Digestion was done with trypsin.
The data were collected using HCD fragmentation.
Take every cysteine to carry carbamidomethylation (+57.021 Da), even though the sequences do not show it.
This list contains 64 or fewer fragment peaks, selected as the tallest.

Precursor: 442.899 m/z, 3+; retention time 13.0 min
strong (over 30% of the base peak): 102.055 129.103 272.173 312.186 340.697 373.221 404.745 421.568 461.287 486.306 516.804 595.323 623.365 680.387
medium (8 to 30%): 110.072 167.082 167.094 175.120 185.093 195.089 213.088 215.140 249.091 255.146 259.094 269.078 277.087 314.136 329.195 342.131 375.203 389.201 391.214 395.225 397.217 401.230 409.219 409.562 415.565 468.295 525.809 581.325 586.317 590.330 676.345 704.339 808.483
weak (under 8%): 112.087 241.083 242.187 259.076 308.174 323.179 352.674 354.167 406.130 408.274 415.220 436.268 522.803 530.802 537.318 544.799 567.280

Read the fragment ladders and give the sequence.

The precursor at m/z 442.899 with charge 3+ has a neutral mass of 1325.675 Da.

Beginning at water plus a proton (19.018), read the y ions from the C-terminus:
y1 175.120: +156.102 = R
y2 272.173: +97.053 = P
y3 373.221: +101.048 = T
y4 486.306: +113.085 = L/I
y5 623.365: +137.059 = H
y6 680.387: +57.022 = G
y7 808.483: +128.096 = K
From the end of the y ladder to the whole peptide (MH+): 518.20 = a gap of unknown composition

b-ion series, N-terminus onward, starting at 1.007 (a proton):
b2 277.087: +276.080 = possibly E + M(+15.99)
b3 406.130: +129.043 = E
b(n) 704.339: +298.209 = a gap of unknown composition

Across the two ladders, b 406.130 to the complement of y 808.483: 113.08 = L/I

Partial sequence: [gap 276.080]ELKGHLTPR. Leu and Ile weigh the same, so both are written L.

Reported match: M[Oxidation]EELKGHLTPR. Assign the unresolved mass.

276.080 = M[Oxidation]E (calculated 276.078)
The whole peptide comes to 1325.676 Da, against 1325.675 measured.

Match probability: 99%
Peak assignments: 102.055 is Imm-E | 110.072 is Imm-H | 112.087 is Imm-R-NH3 | 167.094 is internal GH-CO | 175.120 is y(1) | 195.089 is internal GH | 213.088 is b(2)-CH4SO | 215.140 is internal LT | 241.083 is internal EE-H2O | 242.187 is internal LK | 249.091 is a(2) | 255.146 is y(2)-NH3 | 259.076 is b(2)-H2O | 259.094 is internal EE | 272.173 is y(2) | 277.087 is b(2) | 308.174 is internal GHL | 312.186 is y(5)++ | 340.697 is y(6)++ | 342.131 is b(3)-CH4SO | 352.674 is b(6)++ | 373.221 is y(3) | 404.745 is y(7)++ | 406.130 is b(3) | 409.219 is internal GHLT | 421.568 is precursor-CH4SO+++ | 436.268 is internal LKGH | 461.287 is y(8)++ | 468.295 is y(4)-H2O | 486.306 is y(4) | 516.804 is y(9)-H2O++ | 525.809 is y(9)++ | 581.325 is y(10)-H2O++ | 590.330 is y(10)++ | 623.365 is y(5) | 680.387 is y(6) | 704.339 is b(6) | 808.483 is y(7)